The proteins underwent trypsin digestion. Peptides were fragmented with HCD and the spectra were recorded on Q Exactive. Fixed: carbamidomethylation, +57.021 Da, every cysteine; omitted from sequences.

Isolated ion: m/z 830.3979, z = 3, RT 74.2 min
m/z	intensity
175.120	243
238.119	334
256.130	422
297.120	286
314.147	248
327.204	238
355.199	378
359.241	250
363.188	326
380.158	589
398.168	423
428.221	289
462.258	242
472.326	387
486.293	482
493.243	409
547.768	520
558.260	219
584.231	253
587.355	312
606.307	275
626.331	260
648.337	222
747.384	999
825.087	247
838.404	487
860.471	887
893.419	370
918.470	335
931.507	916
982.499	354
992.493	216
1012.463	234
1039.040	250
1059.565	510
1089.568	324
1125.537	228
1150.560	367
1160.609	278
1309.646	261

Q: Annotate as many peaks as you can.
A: 175.120 = y1, 359.241 = y3, 472.326 = y4, 587.355 = y5, 747.384 = y6, 860.471 = y7, 931.507 = y8, 1059.565 = y9, 1160.609 = y10, 398.168 = b3, 584.231 = b5, 380.158 = b3-H2O, 558.260 = internal PMTVE

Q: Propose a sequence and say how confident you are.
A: FSYGEPMTVESTTQALCDLALR
Confidence: confident

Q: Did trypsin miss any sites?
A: No missed cleavages.